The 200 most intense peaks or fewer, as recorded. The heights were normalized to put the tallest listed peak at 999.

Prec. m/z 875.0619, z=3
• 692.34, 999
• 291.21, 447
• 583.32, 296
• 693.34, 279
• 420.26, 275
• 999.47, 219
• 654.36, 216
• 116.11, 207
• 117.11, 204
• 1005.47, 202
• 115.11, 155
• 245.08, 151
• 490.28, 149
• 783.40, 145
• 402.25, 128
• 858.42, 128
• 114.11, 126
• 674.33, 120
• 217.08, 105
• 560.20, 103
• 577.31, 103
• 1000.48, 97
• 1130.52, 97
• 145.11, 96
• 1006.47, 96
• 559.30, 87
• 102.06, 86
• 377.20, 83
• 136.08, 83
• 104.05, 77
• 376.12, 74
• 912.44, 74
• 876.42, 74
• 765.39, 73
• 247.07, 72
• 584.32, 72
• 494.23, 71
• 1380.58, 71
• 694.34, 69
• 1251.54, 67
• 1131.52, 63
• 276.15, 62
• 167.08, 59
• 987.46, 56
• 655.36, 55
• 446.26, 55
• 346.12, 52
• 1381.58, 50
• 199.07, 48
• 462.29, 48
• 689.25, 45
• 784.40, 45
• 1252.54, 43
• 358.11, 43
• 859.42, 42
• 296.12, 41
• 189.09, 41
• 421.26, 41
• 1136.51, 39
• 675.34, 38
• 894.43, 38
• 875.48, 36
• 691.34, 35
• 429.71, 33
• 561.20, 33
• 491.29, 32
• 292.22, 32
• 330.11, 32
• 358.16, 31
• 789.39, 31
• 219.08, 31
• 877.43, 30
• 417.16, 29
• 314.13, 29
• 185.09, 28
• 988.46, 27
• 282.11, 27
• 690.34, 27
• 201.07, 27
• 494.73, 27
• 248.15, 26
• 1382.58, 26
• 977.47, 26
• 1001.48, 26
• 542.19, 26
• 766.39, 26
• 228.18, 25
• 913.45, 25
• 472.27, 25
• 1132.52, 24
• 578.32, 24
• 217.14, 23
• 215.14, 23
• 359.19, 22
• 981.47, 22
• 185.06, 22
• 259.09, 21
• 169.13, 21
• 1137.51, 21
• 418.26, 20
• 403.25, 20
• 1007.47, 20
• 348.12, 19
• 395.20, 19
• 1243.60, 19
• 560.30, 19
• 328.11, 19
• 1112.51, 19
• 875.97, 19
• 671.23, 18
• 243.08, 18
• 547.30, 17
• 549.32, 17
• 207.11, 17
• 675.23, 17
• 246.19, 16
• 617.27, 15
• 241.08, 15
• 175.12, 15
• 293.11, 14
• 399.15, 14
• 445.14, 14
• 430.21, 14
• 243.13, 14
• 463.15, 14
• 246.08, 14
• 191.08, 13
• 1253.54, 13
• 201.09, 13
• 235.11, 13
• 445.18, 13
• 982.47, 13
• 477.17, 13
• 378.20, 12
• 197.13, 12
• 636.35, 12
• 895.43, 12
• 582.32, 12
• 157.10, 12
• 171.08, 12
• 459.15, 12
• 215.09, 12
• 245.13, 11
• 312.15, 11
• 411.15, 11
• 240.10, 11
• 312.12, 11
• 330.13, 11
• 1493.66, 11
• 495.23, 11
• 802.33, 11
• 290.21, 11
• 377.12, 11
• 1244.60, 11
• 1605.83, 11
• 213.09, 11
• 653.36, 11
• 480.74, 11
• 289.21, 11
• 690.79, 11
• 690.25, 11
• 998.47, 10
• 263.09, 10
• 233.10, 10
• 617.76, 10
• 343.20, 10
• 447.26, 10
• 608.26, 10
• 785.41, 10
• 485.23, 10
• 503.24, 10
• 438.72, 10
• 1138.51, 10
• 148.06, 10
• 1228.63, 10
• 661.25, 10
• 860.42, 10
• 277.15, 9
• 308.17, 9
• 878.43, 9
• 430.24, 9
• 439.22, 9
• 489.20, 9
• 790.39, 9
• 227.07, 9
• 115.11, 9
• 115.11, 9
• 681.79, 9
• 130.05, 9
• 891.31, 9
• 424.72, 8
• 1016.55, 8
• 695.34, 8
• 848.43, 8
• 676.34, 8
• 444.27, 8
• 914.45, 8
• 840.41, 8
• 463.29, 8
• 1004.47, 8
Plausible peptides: {"(+144.10)-MTLSDPSEMDELMSEEAYEK(+144.10)": "confident"}
Modified residues: an iTRAQ 4-plex tag on the N-terminus and an iTRAQ 4-plex tag on K20
Chemical formula: C104[13C]6H175N23[15N]2O42S3
Share of listed intensity explained: 88%
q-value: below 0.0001
Peak assignments: 291.21 is y1, 420.26 is y2, 583.32 is y3, 654.36 is y4, 783.40 is y5, 912.44 is y6, 999.47 is y7, 1130.52 is y8, 1243.60 is y9, 276.15 is b1, 377.20 is b2, 490.28 is b3, 577.31 is b4, 692.34 is b5, 789.39 is b6, 1005.47 is b8, 1136.51 is b9, 1251.54 is b10, 1380.58 is b11, 1493.66 is b12, 402.25 is y2-H2O, 636.35 is y4-H2O, 765.39 is y5-H2O, 894.43 is y6-H2O, 981.47 is y7-H2O, 1112.51 is y8-H2O, 359.19 is b2-H2O, 472.27 is b3-H2O, 559.30 is b4-H2O, 674.33 is b5-H2O, 858.42 is b7-H2O, 987.46 is b8-H2O, 248.15 is a1, 462.29 is a3, 549.32 is a4, 977.47 is a8, 157.10 is int PS-CO, 167.08 is int PS-H2O, 185.09 is int PS, 189.09 is int SE-CO, 191.08 is int MS-CO, 197.13 is int TL-H2O, 199.07 is int SE-H2O, 201.07 is int MS-H2O, 201.09 is int EA, 207.11 is int AY-CO, 213.09 is int DP, 215.14 is int TL, 217.08 is int SE, 217.14 is int LM-CO, 219.08 is int MS, 227.07 is int DE-H2O, 235.11 is int AY, 241.08 is int EE-H2O, 243.13 is int EL, 245.08 is int DE, 245.13 is int LM, 247.07 is int MD, 259.09 is int EE, 293.11 is int YE, 296.12 is int PSE-H2O, 312.12 is int EEA-H2O, 314.13 is int PSE, 328.11 is int SEE-H2O, 330.11 is int SEM-H2O, 330.13 is int EEA, 346.12 is int SEE, 348.12 is int SEM, 358.11 is int EMD-H2O, 358.16 is int DEL, 376.12 is int EMD, 417.16 is int SEEA, 445.18 is int PSEM, 463.15 is int SEMD, 477.17 is int MSEE, 489.20 is int MDEL, 560.20 is int PSEMD, 689.25 is int PSEMDE, 102.06 is imm(E), 104.05 is imm(M), 136.08 is imm(Y), 145.11 is whole tag, 114.11 is reporter, 115.11 is reporter, 115.11 is reporter, 115.11 is reporter, 116.11 is reporter, 117.11 is reporter, 246.08 is int DE isotope, 277.15 is b1 isotope, 292.22 is y1 isotope, 377.12 is int EMD isotope, 378.20 is b2 isotope, 403.25 is y2-H2O isotope, 421.26 is y2 isotope, 463.29 is a3 isotope, 491.29 is b3 isotope, 560.30 is b4-H2O isotope, 561.20 is int PSEMD isotope, 578.32 is b4 isotope, 584.32 is y3 isotope, 655.36 is y4 isotope, 675.34 is b5-H2O isotope, 676.34 is b5-H2O 2nd isotope, 690.25 is int PSEMDE isotope, 693.34 is b5 isotope, 694.34 is b5 2nd isotope, 695.34 is b5 3rd isotope, 766.39 is y5-H2O isotope, 784.40 is y5 isotope, 785.41 is y5 2nd isotope, 859.42 is b7-H2O isotope, 860.42 is b7-H2O 2nd isotope, 895.43 is y6-H2O isotope, 913.45 is y6 isotope, 914.45 is y6 2nd isotope, 982.47 is y7-H2O isotope, 988.46 is b8-H2O isotope, 1000.48 is y7 isotope, 1001.48 is y7 2nd isotope, 1006.47 is b8 isotope, 1007.47 is b8 2nd isotope, 1131.52 is y8 isotope, 1132.52 is y8 2nd isotope, 1137.51 is b9 isotope, 1138.51 is b9 2nd isotope, 1244.60 is y9 isotope, 1252.54 is b10 isotope, 1253.54 is b10 2nd isotope, 1381.58 is b11 isotope, 1382.58 is b11 2nd isotope

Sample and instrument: Species sampled: Mus musculus. The sample: material: sperm; itraq mix: Cmtm4 knockout and wild type. The proteins had been digested by trypsin. Measurements were performed with Q Exactive as the instrument.